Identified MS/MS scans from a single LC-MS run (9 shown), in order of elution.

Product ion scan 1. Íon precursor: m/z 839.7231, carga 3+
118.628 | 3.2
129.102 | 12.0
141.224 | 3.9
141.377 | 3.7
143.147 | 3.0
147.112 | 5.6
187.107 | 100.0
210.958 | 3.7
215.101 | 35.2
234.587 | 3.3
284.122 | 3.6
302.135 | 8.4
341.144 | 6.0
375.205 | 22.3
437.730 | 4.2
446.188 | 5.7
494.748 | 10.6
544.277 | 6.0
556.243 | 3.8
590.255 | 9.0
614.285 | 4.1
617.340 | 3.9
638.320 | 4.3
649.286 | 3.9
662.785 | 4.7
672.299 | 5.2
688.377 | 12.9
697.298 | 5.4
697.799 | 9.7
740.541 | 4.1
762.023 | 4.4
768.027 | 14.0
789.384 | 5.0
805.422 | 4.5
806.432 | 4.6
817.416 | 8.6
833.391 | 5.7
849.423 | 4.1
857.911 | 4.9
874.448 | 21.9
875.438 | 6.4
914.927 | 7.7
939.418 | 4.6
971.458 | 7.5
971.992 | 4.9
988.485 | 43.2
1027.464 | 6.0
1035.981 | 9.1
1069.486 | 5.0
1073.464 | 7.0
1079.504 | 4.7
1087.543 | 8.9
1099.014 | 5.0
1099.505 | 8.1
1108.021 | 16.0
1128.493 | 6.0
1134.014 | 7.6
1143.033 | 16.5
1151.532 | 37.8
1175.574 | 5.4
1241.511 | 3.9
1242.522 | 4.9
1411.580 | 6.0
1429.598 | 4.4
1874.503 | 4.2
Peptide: DVSGSELNHSTNTSVNGEANKPMK at M+1 (good)
Intensity explained: 78%; Observed mass: 2516.147 Da (M+1 peak); Order not shown by the fragments: D1-V2, S10-N12, T13-S14, N20-K21, P22-M23
Assignments: {"129.102": "y1-H2O", "147.112": "y1", "187.107": "a2", "215.101": "b2", "284.122": "b3-H2O", "302.135": "b3", "341.144": "b4-H2O", "375.205": "y3", "437.730": "y8++", "446.188": "b5", "494.748": "y9++", "544.277": "y10++", "617.340": "y5", "638.320": "y12++", "662.785": "b13-H2O++", "688.377": "y6", "768.027": "y22+++", "789.384": "y15++", "817.416": "y7", "833.391": "p-H2O+++", "857.911": "y16++", "874.448": "y8", "914.927": "y17++", "939.418": "b9", "971.458": "y18++", "988.485": "y9", "1027.464": "y19-NH3++", "1035.981": "y19++", "1079.504": "y20++", "1087.543": "y10", "1099.014": "y21-H2O++", "1099.505": "y21-NH3++", "1108.021": "y21++", "1143.033": "y22-NH3++", "1151.532": "y22++", "1411.580": "b14-H2O", "1429.598": "b14"}

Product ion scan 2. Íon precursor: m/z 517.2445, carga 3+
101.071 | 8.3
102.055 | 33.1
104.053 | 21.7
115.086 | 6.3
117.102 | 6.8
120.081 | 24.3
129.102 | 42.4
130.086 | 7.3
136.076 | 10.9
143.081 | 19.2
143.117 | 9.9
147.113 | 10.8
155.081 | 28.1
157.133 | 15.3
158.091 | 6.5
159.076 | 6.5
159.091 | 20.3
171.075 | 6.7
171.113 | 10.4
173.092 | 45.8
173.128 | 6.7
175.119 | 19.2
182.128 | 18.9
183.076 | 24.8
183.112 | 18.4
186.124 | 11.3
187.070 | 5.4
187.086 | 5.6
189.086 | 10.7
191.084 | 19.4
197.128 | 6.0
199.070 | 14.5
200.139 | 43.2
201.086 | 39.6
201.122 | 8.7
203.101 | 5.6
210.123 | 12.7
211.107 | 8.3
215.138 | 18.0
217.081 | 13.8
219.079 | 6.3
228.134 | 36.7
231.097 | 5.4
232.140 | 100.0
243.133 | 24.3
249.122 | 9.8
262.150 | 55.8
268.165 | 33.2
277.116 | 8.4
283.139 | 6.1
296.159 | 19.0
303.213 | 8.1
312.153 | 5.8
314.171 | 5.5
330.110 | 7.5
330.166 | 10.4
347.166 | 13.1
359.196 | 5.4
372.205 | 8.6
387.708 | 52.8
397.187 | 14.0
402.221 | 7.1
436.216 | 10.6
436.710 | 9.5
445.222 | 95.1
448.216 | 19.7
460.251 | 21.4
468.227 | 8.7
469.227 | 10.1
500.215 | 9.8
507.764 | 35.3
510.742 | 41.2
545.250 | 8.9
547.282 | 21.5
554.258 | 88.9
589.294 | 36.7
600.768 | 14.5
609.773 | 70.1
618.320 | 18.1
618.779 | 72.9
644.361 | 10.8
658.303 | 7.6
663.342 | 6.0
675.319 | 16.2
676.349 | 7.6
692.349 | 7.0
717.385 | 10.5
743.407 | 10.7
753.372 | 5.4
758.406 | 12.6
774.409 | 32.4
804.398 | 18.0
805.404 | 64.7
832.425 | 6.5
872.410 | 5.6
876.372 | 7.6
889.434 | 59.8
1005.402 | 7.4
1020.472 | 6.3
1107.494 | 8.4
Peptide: EAIESMN(deam)GKELDGR (firm)
Intensity explained: 55%; Observed mass: 1548.712 Da; Order not shown by the fragments: E1-A2
Assignments: {"102.055": "a1", "104.053": "Imm-M", "158.091": "y1-NH3", "173.092": "a2", "175.119": "y1", "183.076": "b2-H2O", "186.124": "internal GK", "189.086": "internal ES-CO", "191.084": "internal SM-CO", "199.070": "internal ES-H2O", "201.086": "b2", "215.138": "internal IE-CO", "217.081": "internal ES", "219.079": "internal SM", "232.140": "y2", "243.133": "internal IE", "296.159": "b3-H2O", "312.153": "internal IES-H2O", "314.171": "b3", "330.166": "internal IES", "347.166": "y3", "359.196": "y6++", "387.708": "y7++", "436.216": "y8-H2O++", "436.710": "y8-NH3++", "445.222": "y8++", "460.251": "y4", "510.742": "y9++", "545.250": "y10-H2O++", "554.258": "y10++", "589.294": "y5", "609.773": "y11-H2O++", "618.779": "y11++", "675.319": "y12++", "717.385": "y6", "774.409": "y7", "872.410": "y8-NH3", "889.434": "y8", "1020.472": "y9"}

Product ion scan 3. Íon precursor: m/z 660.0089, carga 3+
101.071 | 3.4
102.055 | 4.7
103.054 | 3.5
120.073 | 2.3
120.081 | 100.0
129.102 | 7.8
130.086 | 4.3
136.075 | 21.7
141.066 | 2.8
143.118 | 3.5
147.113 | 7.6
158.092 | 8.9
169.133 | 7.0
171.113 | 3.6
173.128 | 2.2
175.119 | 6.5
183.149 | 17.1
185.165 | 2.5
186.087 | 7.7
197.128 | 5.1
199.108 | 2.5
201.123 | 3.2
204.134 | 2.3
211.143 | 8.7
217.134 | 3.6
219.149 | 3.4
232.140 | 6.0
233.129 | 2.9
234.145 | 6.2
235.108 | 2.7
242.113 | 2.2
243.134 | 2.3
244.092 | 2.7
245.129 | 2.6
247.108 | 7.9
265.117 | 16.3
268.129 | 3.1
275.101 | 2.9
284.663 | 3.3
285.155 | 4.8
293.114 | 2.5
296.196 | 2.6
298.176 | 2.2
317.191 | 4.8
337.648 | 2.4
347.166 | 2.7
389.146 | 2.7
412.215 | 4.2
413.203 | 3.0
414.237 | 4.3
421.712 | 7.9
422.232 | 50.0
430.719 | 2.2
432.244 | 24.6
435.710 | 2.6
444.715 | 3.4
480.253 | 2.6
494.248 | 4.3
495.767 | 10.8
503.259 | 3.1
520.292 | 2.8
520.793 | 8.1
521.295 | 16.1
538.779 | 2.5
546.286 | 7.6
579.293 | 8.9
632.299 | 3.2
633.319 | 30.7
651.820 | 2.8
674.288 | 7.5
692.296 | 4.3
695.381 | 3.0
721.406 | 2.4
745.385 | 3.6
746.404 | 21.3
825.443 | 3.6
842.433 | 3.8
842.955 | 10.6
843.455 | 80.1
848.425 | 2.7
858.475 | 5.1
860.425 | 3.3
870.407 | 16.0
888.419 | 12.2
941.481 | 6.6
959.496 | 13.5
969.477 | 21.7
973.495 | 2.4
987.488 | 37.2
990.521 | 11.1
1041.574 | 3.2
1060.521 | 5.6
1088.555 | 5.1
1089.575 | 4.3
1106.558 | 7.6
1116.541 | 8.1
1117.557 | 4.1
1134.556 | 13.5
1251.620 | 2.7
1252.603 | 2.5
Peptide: EYNERPVVFPLSNPTSK at M+1 (firm)
Intensity explained: 76%; Observed mass: 1977.005 Da (M+1 peak); Order not shown by the fragments: E1-Y2, N3-E4, P6-V7, P14-T15
Assignments: {"102.055": "a1", "120.081": "Imm-F", "129.102": "y1-H2O", "130.086": "y1-NH3", "136.075": "Imm-Y", "147.113": "y1", "169.133": "internal PV-CO", "171.113": "internal PT-CO", "173.128": "internal LS-CO", "183.149": "internal PL-CO", "197.128": "internal PV", "199.108": "internal PT", "201.123": "internal LS", "211.143": "internal PL", "217.134": "internal FP-CO", "234.145": "y2", "244.092": "internal NE", "245.129": "internal FP", "265.117": "a2", "275.101": "b2-H2O", "293.114": "b2", "296.196": "internal PVV", "298.176": "internal PLS", "337.648": "b5-H2O++", "389.146": "b3-H2O", "412.215": "internal PLSN", "414.237": "y4-H2O", "422.232": "y8++", "432.244": "y4", "435.710": "b7-H2O++", "444.715": "b7++", "494.248": "b8++", "495.767": "y9++", "546.286": "y5", "633.319": "y6", "674.288": "b5-H2O", "692.296": "b5", "721.406": "y13++", "746.404": "y7", "825.443": "y8-H2O", "842.955": "y15++", "843.455": "y8", "860.425": "a7", "870.407": "b7-H2O", "888.419": "b7", "959.496": "a8", "969.477": "b8-H2O", "973.495": "y9-NH3", "987.488": "b8", "990.521": "y9", "1106.558": "a9", "1116.541": "b9-H2O", "1134.556": "b9"}

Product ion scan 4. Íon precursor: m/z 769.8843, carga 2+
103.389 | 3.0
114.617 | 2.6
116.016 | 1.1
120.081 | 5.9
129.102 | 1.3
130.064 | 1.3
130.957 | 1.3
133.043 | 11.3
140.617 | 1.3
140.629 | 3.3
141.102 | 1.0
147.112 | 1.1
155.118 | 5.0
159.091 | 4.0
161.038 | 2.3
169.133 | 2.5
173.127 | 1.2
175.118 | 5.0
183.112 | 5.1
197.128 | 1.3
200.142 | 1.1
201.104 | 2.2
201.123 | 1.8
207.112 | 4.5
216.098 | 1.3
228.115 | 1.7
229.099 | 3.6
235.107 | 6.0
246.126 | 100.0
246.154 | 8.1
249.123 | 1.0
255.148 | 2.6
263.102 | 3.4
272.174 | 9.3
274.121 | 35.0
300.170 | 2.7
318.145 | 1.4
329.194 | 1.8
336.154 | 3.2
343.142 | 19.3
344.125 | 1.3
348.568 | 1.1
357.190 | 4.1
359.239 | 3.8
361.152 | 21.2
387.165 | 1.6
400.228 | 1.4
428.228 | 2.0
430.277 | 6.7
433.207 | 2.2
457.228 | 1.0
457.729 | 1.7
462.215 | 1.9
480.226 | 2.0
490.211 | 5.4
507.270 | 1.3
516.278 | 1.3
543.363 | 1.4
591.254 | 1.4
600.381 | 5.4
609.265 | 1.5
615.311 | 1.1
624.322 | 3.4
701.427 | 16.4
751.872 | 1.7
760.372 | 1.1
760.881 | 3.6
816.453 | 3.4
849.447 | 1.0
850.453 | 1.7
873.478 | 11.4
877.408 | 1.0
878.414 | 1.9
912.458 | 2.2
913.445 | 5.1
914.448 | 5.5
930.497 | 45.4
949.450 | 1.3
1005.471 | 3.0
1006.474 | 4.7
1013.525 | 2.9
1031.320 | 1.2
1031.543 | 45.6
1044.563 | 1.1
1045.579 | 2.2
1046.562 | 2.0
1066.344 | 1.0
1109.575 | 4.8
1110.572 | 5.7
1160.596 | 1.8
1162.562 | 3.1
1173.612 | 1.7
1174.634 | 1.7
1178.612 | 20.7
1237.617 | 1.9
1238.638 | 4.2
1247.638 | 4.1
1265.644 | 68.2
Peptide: C(cam)ISFTGGDTGIAIAR (firm)
Intensity explained: 77%; Observed mass: 1537.754 Da; Order not shown by the fragments: C1-I2
Assignments: {"120.081": "Imm-F", "133.043": "a1", "173.127": "internal IS-CO", "175.118": "y1", "183.112": "internal IS-H2O", "201.123": "internal IS", "207.112": "internal SF-CO", "216.098": "internal TGG", "235.107": "internal SF", "246.126": "a2", "246.154": "y2", "249.123": "internal FT", "274.121": "b2", "318.145": "internal SFT-H2O", "336.154": "internal SFT", "343.142": "b3-H2O", "359.239": "y3", "361.152": "b3", "430.277": "y4", "490.211": "b4-H2O", "507.270": "y11-H2O++", "516.278": "y11++", "543.363": "y5", "591.254": "b5-H2O", "600.381": "y6", "609.265": "b5", "624.322": "y13-H2O++", "701.427": "y7", "760.881": "p-H2O++", "816.453": "y8", "873.478": "y9", "930.497": "y10", "1013.525": "y11-H2O", "1031.543": "y11", "1160.596": "y12-H2O", "1178.612": "y12", "1247.638": "y13-H2O", "1265.644": "y13"}

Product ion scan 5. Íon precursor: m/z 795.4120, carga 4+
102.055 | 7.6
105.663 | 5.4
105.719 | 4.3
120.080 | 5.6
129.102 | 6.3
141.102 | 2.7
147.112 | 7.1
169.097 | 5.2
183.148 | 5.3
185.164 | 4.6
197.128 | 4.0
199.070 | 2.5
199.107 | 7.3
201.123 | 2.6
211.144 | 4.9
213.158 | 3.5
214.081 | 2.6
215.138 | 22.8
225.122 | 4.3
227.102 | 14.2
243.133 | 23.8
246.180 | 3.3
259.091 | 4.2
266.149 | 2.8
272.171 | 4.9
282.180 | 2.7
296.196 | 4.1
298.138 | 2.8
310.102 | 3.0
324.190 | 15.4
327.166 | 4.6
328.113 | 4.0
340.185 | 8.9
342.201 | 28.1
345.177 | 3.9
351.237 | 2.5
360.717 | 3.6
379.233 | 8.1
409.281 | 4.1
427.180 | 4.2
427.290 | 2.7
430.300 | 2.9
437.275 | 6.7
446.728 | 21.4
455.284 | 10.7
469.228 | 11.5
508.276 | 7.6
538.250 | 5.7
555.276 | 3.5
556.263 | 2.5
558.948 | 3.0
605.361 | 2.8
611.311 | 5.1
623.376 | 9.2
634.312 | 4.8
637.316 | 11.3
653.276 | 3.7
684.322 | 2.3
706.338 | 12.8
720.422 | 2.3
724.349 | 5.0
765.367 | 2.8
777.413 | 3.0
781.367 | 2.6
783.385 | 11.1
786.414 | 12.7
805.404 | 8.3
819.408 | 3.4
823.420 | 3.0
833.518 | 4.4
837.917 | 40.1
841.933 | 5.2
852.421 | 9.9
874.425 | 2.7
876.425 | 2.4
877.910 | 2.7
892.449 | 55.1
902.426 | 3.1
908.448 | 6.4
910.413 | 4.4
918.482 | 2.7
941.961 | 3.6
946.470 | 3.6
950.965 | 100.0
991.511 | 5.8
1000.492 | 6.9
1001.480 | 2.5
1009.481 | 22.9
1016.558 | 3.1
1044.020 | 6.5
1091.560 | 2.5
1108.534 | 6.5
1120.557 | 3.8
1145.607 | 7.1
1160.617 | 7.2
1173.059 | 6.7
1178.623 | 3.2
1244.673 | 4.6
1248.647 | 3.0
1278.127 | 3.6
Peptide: EIVLPAPIEESVPEPEAEKEVPPSPTHEK at M+1 (firm)
Intensity explained: 74%; From protein: Uncharacterized protein (MARPO_0081s0068, A0A2R6WKH0); Observed mass: 3177.619 Da (M+1 peak); Order not shown by the fragments: E1-I2, P5-A6, P15-E18, P22-S24, P25-E28
Assignments: {"102.055": "a1", "129.102": "y1-H2O", "141.102": "internal PA-CO", "147.112": "y1", "169.097": "internal PA", "183.148": "internal LP-CO", "185.164": "internal IV-CO", "197.128": "internal VP", "199.107": "internal PT", "211.144": "internal LP", "213.158": "internal IV", "215.138": "a2", "225.122": "b2-H2O", "227.102": "internal PE", "243.133": "b2", "259.091": "internal EE", "266.149": "internal PAP", "282.180": "internal LPA", "298.138": "internal PEA", "324.190": "b3-H2O", "340.185": "internal PIE", "342.201": "b3", "379.233": "internal LPAP", "427.180": "internal EPEA", "427.290": "a4", "437.275": "b4-H2O", "446.728": "y8++", "455.284": "b4", "469.228": "internal PIEE", "508.276": "internal PAPIE", "555.276": "internal PEAEK", "556.263": "internal PIEES", "558.948": "y15+++", "605.361": "b6-H2O", "611.311": "y5", "623.376": "b6", "634.312": "y17+++", "637.316": "internal PAPIEE", "653.276": "internal PEPEAE", "720.422": "b7", "833.518": "b8", "837.917": "y15++", "852.421": "y23+++", "892.449": "y8", "902.426": "y16++", "908.448": "y25+++", "941.961": "y17-H2O++", "950.965": "y17++", "991.511": "y9", "1000.492": "y18++", "1044.020": "y19++", "1108.534": "y20++", "1120.557": "y10", "1160.617": "b11-H2O", "1173.059": "y21++", "1178.623": "b11", "1248.647": "y11", "1278.127": "y23++"}

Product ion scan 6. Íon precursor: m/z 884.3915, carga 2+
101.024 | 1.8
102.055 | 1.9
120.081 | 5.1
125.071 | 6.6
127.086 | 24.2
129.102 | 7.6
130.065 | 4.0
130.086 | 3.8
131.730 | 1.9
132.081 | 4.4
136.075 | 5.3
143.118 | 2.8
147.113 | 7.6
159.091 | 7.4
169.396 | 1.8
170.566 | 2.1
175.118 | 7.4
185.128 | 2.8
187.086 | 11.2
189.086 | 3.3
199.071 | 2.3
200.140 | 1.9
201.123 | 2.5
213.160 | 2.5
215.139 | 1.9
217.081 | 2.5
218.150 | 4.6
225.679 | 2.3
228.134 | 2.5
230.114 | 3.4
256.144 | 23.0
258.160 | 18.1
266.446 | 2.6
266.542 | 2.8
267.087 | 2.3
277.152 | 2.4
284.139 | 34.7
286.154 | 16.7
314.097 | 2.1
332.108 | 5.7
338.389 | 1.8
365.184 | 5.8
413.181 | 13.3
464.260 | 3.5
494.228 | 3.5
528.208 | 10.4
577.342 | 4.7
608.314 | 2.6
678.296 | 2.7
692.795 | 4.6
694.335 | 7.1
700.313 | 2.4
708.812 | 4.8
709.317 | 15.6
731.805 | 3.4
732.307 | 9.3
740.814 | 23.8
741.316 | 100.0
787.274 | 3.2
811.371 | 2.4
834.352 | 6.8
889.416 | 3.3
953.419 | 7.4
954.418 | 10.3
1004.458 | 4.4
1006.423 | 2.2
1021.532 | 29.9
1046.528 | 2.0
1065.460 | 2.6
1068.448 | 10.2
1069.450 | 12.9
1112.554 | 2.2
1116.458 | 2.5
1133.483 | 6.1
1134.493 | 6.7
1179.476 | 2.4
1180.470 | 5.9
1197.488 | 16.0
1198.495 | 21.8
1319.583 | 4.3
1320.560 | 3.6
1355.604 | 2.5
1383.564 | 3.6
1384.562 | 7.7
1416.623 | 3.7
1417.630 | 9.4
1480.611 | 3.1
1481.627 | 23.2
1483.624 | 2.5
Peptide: VWPWEDGSDSLEM(ox)AK at M+2 (firm)
Intensity explained: 58%; From protein: Xylose isomerase (AXG93_4697s1180, A0A176VQA8); Observed mass: 1766.768 Da (M+2 peak); Order not shown by the fragments: V1-W2, G7-D9, S10-L11
Assignments: {"102.055": "Imm-E", "129.102": "y1-H2O", "130.086": "y1-NH3", "147.113": "y1", "159.091": "Imm-W", "200.140": "y2-H2O", "201.123": "y2-NH3", "218.150": "y2", "258.160": "a2", "286.154": "b2", "365.184": "y3", "413.181": "internal PWE", "494.228": "y4", "528.208": "internal PWED", "694.335": "y6", "708.812": "y13-CH4SO++", "709.317": "y13-CH4SO++ isotope", "731.805": "y13-H2O++", "732.307": "y13-NH3++", "740.814": "y13++", "741.316": "y13++ isotope", "889.416": "y9-CH4SO", "953.419": "y9", "954.418": "y9 isotope", "1068.448": "y10", "1069.450": "y10 isotope", "1133.483": "y11-CH4SO", "1134.493": "y11-CH4SO isotope", "1179.476": "y11-H2O", "1180.470": "y11-NH3", "1197.488": "y11", "1198.495": "y11 isotope", "1383.564": "y12", "1384.562": "y12 isotope", "1416.623": "y13-CH4SO", "1417.630": "y13-CH4SO isotope", "1480.611": "y13"}

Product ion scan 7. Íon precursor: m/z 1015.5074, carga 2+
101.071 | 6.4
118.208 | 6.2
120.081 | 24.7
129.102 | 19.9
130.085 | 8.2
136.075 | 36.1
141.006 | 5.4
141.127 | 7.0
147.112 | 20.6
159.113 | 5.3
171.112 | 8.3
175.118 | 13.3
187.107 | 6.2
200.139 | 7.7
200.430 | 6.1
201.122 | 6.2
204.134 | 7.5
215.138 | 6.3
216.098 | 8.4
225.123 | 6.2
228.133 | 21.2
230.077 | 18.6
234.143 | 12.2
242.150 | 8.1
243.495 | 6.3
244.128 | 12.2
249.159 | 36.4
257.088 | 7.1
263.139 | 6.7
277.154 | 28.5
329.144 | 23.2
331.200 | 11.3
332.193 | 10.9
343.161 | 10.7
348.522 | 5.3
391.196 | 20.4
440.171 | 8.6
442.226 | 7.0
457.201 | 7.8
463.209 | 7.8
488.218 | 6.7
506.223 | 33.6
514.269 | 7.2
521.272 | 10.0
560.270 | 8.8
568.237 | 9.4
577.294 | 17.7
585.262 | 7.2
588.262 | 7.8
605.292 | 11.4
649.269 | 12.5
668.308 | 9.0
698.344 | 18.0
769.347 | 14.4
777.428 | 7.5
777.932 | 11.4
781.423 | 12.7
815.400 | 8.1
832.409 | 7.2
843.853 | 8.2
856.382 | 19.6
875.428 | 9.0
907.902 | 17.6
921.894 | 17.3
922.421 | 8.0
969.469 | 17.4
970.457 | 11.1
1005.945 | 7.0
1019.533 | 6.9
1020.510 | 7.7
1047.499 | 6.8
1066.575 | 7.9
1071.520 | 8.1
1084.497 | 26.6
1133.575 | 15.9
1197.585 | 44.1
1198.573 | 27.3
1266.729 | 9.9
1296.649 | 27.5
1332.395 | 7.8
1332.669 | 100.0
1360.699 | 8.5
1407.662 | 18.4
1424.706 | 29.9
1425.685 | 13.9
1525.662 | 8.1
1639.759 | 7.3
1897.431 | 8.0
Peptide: YLNDVQVLDLSTM(ox)TWSK at M+1 (firm)
Intensity explained: 47%; Observed mass: 2029.000 Da (M+1 peak); Order not shown by the fragments: Y1-L2, T14-W15
Assignments: {"101.071": "Imm-Q", "129.102": "y1-H2O", "130.085": "y1-NH3", "136.075": "Imm-Y", "147.112": "y1", "234.143": "y2", "249.159": "a2", "277.154": "b2", "329.144": "internal NDV", "343.161": "internal LND", "391.196": "b3", "442.226": "internal LNDV", "457.201": "internal NDVQ", "488.218": "b4-H2O", "506.223": "b4", "521.272": "y4", "577.294": "a5", "588.262": "b5-NH3", "605.292": "b5", "668.308": "y5", "769.347": "y6", "815.400": "b7-NH3", "832.409": "b7", "856.382": "y7", "969.469": "y8", "1084.497": "y9", "1133.575": "y10-CH4SO", "1197.585": "y10", "1296.649": "y11", "1360.699": "y12-CH4SO", "1407.662": "y12-NH3", "1424.706": "y12"}

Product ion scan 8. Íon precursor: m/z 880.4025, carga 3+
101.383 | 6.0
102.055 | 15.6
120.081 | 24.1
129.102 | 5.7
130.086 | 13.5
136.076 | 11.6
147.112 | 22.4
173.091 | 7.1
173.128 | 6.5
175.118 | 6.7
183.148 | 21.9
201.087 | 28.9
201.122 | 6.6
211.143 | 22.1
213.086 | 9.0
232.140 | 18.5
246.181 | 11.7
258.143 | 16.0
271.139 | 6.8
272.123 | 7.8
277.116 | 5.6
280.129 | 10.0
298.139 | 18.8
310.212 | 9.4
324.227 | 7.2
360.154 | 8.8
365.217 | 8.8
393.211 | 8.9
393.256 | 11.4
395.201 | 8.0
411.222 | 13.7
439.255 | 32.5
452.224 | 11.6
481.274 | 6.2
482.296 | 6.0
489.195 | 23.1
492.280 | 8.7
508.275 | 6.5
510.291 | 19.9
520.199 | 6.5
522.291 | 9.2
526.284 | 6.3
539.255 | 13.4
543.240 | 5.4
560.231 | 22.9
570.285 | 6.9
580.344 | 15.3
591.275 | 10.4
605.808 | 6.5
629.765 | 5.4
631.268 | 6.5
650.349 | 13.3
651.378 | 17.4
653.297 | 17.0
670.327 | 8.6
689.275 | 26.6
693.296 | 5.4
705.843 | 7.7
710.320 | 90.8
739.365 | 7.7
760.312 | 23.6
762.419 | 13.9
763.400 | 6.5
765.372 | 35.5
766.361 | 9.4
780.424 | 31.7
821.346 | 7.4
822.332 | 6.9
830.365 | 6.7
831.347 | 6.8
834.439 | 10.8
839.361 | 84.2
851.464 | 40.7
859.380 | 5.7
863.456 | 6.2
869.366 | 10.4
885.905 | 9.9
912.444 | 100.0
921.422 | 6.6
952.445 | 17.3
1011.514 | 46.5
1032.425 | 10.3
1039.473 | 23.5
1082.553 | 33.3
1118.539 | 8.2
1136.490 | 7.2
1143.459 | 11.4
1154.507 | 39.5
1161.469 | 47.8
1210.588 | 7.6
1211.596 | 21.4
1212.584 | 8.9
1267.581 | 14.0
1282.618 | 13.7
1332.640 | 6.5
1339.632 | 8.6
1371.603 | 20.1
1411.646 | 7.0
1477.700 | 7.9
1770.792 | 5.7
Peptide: TGVFGEYDYEPLLDSLEGNSGYGR at M+1 (firm)
Intensity explained: 38%; From protein: Alpha-1,4 glucan phosphorylase (AXG93_1335s1250, A0A176W7D3); Observed mass: 2638.186 Da (M+1 peak); Order not shown by the fragments: T1-V3, F4-E6, Y7-D8, P11-L12
Assignments: {"102.055": "Imm-E", "120.081": "Imm-F", "136.076": "Imm-Y", "175.118": "y1", "232.140": "y2", "258.143": "b3", "324.227": "internal PLL", "395.201": "y3", "439.255": "internal PLLD", "452.224": "y4", "526.284": "internal PLLDS", "539.255": "y5", "591.275": "b6", "653.297": "y6", "693.296": "y7-NH3", "710.320": "y7", "739.365": "y14++", "821.346": "y8-H2O", "822.332": "y8-NH3", "839.361": "y8", "869.366": "b8", "952.445": "y9", "1032.425": "b9", "1039.473": "y10", "1136.490": "y11-H2O", "1143.459": "b10-H2O", "1154.507": "y11", "1161.469": "b10", "1267.581": "y12", "1371.603": "b12"}

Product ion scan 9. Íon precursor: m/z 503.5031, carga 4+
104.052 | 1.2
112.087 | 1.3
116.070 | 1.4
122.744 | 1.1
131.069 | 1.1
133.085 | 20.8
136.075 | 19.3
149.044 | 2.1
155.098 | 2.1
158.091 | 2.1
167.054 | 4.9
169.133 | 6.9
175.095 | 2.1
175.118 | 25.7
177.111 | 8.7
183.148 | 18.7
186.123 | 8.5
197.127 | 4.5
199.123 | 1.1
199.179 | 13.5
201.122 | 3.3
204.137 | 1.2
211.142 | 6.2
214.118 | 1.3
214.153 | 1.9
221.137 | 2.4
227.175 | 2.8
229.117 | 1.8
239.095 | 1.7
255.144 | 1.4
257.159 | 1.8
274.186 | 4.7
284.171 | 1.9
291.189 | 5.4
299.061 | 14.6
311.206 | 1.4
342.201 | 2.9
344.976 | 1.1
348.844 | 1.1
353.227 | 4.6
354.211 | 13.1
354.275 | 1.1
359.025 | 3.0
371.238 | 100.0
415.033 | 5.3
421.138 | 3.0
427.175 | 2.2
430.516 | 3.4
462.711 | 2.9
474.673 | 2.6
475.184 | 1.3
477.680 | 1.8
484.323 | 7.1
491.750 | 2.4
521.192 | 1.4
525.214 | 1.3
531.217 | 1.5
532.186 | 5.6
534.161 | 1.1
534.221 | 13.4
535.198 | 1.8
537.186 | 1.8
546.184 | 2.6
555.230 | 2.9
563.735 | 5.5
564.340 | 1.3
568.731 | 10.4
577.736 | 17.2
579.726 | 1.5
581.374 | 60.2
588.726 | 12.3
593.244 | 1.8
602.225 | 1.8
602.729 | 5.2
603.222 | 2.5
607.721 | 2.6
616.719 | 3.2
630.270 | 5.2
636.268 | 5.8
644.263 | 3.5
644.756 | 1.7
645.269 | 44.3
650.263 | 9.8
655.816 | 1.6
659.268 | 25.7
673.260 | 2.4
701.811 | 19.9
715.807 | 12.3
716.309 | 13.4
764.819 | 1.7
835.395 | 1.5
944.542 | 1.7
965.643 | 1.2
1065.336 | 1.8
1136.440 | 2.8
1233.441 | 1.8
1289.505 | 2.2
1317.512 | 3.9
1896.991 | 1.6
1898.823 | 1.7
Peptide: ILDLMDNVDSYIPIPVR with a calcium ion in place of two protons (+37.947 Da); the site is not settled (good)
Observed mass: 2009.983 Da
Assignments: {"104.052": "Imm-M", "112.087": "Imm-R-NH3", "136.075": "Imm-Y", "158.091": "y1-NH3", "169.133": "internal PV-CO", "175.118": "y1", "183.148": "internal IP-CO", "186.123": "y3++", "197.127": "internal PV", "199.179": "a2", "201.122": "internal LD-CO", "211.142": "internal IP", "214.118": "internal NV", "227.175": "b2", "229.117": "internal LD", "257.159": "y2-NH3", "274.186": "y2", "291.189": "y5++", "342.201": "b3", "353.227": "y3-H2O", "354.211": "y3-NH3", "371.238": "y3", "475.184": "internal DLMD", "484.323": "y4", "564.340": "y5-NH3", "581.374": "y5", "655.816": "y11++", "835.395": "y14++", "944.542": "y8", "1136.440": "b10-H2O", "1317.512": "b11"}

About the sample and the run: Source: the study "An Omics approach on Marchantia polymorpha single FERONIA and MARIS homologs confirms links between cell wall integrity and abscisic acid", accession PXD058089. The sample was obtained from Marchantia polymorpha. Peptides were generated by digestion with trypsin. The measurements used Q Exactive Plus as the mass spectrometer and HCD for fragmentation.